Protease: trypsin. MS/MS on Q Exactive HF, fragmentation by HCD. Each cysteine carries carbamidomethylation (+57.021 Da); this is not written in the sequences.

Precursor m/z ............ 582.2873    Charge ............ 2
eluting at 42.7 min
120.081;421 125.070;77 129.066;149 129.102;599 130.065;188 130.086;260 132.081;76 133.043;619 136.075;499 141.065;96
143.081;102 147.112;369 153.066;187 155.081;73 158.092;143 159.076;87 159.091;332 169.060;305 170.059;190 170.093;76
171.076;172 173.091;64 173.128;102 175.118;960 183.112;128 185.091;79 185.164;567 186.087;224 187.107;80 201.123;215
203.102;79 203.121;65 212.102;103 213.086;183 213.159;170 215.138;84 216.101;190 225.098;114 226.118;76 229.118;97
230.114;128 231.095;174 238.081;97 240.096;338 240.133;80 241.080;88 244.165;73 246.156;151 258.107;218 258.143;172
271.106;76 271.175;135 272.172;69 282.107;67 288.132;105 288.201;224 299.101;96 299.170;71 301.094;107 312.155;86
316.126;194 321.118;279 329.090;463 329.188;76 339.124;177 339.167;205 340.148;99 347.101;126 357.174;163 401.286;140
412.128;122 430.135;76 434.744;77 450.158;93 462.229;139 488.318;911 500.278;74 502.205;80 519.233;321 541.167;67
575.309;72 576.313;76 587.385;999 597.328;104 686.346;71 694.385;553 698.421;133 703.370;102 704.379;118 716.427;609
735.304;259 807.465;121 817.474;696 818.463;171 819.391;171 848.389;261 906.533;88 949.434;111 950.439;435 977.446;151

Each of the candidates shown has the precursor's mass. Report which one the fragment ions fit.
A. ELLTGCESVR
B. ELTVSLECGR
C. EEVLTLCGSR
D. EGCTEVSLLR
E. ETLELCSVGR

EGCTEVSLLR, choice D.

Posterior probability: 0.99
Annotation:
y_1: 175.118
y_2: 288.201
y_3: 401.286
y_4: 488.318
y_5: 587.385
y_6: 716.427
y_7: 817.474
b_3: 347.101
y_1-NH3: 158.092
y_2-NH3: 271.175
y_6-H2O: 698.421
b_2-H2O: 169.060
b_3-H2O: 329.090
b_4-H2O: 430.135
a_2: 159.076
imm(C(cam)): 133.043
Likely also present: LVMDQISEAR (2+, m/z 581.30): b_2 213.159, y_2 246.156, y_4 462.229, y_5 575.309, y_6 703.370, y_8 949.434